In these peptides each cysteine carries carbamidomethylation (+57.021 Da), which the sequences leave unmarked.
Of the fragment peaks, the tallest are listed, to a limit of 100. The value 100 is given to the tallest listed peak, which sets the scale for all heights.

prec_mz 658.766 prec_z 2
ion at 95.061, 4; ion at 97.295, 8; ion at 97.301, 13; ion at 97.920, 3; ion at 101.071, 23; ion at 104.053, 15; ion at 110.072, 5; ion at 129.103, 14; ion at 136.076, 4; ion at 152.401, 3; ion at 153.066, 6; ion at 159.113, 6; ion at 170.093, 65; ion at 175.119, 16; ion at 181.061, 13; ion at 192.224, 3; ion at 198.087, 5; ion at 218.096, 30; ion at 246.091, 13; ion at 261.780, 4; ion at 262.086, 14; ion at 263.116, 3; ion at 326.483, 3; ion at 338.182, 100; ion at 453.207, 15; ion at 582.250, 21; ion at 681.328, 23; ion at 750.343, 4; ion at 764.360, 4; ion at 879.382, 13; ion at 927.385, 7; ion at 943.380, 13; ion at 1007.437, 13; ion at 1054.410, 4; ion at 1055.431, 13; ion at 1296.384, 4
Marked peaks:
- 175.119: y(1)
- 338.182: y(2)
- 453.207: y(3)
- 582.250: y(4)
- 681.328: y(5)
- 943.380: y(7)
- 246.091: b(2)
- 764.360: y(6)-CH4SO
- 879.382: y(7)-CH4SO
- 1007.437: y(8)-CH4SO
- 1054.410: y(8)-NH3
- 218.096: a(2)
- 101.071: immonium Q
- 104.053: immonium M
- 136.076: immonium Y
Candidate: NMQDM(ox)VEDYR, more likely than not, 80%; or NM(ox)QDMVEDYR, less likely, 20%
The doubt is over which residue is modified.
Neutral mass: 1315.517 Da

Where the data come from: This one is from Escherichia coli. The proteins had been digested by trypsin. Measured on Q Exactive.